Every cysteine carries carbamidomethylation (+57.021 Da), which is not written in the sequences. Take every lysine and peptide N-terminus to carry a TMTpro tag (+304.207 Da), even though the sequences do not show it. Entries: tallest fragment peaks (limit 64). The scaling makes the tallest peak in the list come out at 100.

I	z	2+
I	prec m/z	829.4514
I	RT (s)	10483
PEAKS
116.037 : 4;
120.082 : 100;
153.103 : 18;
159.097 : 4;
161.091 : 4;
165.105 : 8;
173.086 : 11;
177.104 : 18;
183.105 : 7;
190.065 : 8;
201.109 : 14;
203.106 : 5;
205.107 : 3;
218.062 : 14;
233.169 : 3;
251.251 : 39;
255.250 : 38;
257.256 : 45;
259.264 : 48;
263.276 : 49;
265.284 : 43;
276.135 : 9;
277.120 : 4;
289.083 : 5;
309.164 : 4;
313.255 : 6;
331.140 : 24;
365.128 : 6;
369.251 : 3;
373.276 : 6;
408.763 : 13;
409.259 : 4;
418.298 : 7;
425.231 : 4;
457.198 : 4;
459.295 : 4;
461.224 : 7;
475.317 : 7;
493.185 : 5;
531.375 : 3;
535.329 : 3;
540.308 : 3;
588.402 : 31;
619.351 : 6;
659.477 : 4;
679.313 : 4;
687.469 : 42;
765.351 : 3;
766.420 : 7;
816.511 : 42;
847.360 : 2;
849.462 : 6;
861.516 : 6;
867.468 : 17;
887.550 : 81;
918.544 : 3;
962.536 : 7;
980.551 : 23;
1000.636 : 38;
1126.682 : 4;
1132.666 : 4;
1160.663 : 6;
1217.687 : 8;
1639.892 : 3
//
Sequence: IGLVEALCGFQF - 99%
Modified residues: only the fixed ones | Formula: C71[13C]7H121N15[15N]2O20S | Monoisotopic mass: 1656.8870 Da | Precursor error: +0.7 ppm | Matched intensity: 44% | Neutral mass: 1656.888 Da | Specificity: one end was not made by the enzyme | Order not shown by the fragments: F10-F12
Assigned peaks:
| m/z | ion |
|---|---|
| 418.298 | b1 +I |
| 475.317 | b2 +G |
| 588.402 | b3 +L |
| 687.469 | b4 +V |
| 816.511 | b5 +E |
| 887.550 | b6 +A |
| 1000.636 | b7 +L |
| 1160.663 | b8 +C |
| 1217.687 | b9 +G |
| 276.135 | y2-H2O |
| 277.120 | y2-NH3 |
| 659.477 | a4 |
| 1132.666 | a8 |
| 331.140 | internal LCG |
| 365.128 | internal CGF |
| 493.185 | internal CGFQ |
| 120.082 | F immonium |

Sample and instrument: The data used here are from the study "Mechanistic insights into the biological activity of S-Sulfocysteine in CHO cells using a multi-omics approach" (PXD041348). Organism: Cricetulus griseus. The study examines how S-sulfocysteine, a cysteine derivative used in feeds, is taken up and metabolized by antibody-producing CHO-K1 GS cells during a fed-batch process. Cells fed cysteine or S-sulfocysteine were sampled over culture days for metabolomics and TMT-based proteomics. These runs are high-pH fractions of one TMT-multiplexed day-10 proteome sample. Sample conditions: run type: fraction series; strain: CHO-K1 GS; material: cells; extract: tryptic peptides, high pH reversed-phase fraction; fraction: fraction 4. The sample was digested using trypsin. Recorded on timsTOF Pro.